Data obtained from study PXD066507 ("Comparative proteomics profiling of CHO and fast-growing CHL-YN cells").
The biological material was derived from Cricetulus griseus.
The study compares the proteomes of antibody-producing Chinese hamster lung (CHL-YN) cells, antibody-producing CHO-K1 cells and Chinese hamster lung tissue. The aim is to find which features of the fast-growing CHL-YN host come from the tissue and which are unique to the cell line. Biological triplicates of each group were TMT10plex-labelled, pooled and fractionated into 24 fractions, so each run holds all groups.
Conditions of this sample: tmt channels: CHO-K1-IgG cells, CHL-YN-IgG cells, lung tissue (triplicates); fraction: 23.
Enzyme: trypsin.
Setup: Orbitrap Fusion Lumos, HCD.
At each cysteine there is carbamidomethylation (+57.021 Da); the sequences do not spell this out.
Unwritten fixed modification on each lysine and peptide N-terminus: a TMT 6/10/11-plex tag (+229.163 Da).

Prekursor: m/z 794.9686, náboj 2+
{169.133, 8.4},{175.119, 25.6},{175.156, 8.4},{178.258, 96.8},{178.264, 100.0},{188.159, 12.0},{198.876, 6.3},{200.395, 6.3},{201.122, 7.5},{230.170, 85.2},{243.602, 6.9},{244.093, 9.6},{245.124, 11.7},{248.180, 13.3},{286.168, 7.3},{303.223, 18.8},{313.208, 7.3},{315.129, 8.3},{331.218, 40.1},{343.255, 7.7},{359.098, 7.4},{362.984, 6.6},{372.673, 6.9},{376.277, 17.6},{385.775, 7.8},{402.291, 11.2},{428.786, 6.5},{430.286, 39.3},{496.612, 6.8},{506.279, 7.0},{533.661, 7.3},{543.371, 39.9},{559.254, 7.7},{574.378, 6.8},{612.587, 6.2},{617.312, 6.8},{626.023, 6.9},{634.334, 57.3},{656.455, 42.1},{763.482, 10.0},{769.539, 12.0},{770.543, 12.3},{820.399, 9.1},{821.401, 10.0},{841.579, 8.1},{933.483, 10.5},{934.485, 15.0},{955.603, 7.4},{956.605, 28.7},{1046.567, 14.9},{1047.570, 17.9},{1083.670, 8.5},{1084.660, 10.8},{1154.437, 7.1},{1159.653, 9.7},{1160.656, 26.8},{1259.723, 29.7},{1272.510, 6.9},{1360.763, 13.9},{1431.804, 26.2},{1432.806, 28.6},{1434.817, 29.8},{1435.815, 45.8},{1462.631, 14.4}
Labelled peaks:
ion	m/z
y(1) +R	175.119
y(4) +MIS	506.279
y(5) +Q	634.334
y(7) +AD	820.399
y(8) +L	933.483
y(9) +L	1046.567
y(10) +L	1159.653
b(1) +T	331.218
b(2) +V	430.286
b(3) +L	543.371
b(4) +L	656.455
b(5) +L	769.539
b(7) +AD	955.603
b(8) +Q	1083.670
y(2)-NH3	245.124
y(5)-NH3	617.312
a(1)	303.223
a(2)	402.291
ADQ internal	315.129
cleaved tag	230.170
y(9)+i	1047.570
Assignment: TVLLLADQMISR
ID confidence: 0.99
PTMs: only the fixed ones; Chemical formula: C67[13C]4H126N17[15N]O20S; Calculated monoisotopic mass: 1587.9221 Da; Mass error: +0.3 ppm; Bonds covered: 8 of 11; Neutral mass: 1587.923 Da